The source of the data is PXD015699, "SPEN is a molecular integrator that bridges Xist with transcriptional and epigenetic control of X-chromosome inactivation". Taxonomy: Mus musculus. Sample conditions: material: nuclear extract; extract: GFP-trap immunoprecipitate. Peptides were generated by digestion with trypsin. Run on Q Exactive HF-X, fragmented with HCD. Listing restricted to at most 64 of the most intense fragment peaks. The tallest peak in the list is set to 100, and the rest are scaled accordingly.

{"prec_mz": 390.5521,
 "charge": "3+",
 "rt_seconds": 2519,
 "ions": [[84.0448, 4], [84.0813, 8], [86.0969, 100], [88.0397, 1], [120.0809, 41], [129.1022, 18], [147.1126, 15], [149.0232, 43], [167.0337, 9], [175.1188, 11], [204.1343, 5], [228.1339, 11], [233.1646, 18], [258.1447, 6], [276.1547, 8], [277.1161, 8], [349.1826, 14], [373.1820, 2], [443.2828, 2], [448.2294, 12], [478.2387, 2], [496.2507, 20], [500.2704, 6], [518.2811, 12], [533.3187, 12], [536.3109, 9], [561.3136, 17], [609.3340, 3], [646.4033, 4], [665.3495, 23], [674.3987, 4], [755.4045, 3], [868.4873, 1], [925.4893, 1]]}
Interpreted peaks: y1 +R 175.1188, y3 +SS 349.1826, y4 +F 496.2507, y5 +L 609.3340, b4 448.2294, b5 +L 561.3136, b6 +L 674.3987, y4-H2O 478.2387, a5 533.3187, a6 646.4033, imm. L/I 86.0969, imm. F 120.0809
Plausible peptides:
1) RYAGLLFSSR, very strong
PTMs: none | Chemical formula: C53H84N16O14 | Theoretical neutral mass: 1168.6353 Da | Mass error: -0.7 ppm | Explained intensity: 53% | Bond coverage: 5 of 9 | Neutral mass: 1168.634 Da